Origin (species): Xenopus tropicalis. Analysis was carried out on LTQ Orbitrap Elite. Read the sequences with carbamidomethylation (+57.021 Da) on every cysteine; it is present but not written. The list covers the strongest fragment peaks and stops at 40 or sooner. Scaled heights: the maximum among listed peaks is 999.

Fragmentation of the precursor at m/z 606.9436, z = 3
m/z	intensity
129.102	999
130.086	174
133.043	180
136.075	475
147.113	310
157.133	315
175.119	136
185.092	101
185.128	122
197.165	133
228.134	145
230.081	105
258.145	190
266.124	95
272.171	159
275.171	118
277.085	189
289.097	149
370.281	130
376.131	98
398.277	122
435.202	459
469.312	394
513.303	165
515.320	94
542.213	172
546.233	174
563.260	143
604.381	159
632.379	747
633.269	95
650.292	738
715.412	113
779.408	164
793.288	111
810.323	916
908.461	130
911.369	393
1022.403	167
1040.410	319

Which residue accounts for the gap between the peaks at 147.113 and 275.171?
Here the gap is 128.058, a match for glutamine (Q) with its residue mass of 128.059.

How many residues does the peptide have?
Its length is 15 residues.

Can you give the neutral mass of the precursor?
It comes to 1817.809 Da, via (m/z − 1.00728) × 3.

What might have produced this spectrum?
KIGVAYM[Oxidation]ETCSQCQK
Confidence: very strong, 99%

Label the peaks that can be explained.
| m/z | ion |
|---|---|
| 129.102 | y1-H2O |
| 130.086 | y1-NH3 |
| 133.043 | imm(C(cam)) |
| 136.075 | imm(Y) |
| 147.113 | y1 |
| 228.134 | int GVA |
| 258.145 | y2-NH3 |
| 275.171 | y2 |
| 277.085 | int M[Oxidation]E |
| 289.097 | int QC |
| 370.281 | a4 |
| 376.131 | int CSQ |
| 398.277 | b4 |
| 435.202 | y3 |
| 469.312 | b5 |
| 546.233 | y4-NH3 |
| 563.260 | y4 |
| 604.381 | a6 |
| 632.379 | b6 |
| 633.269 | y5-NH3 |
| 650.292 | y5 |
| 715.412 | b7-CH4SO |
| 779.408 | b7 |
| 793.288 | y6-NH3 |
| 810.323 | y6 |
| 908.461 | b8 |
| 911.369 | y7 |
| 1022.403 | y8-H2O |
| 1040.410 | y8 |

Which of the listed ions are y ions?
y1, y2, y3, y4, y5, y6, y7 and y8.

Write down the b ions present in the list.
b4, b5, b6, b7 and b8.

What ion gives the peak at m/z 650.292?
m/z 650.292 is y5: the last 5 residues (SQCQK), charge 1+.

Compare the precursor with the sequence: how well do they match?
Theoretical m/z = 606.9443, thus error = -1.1 ppm.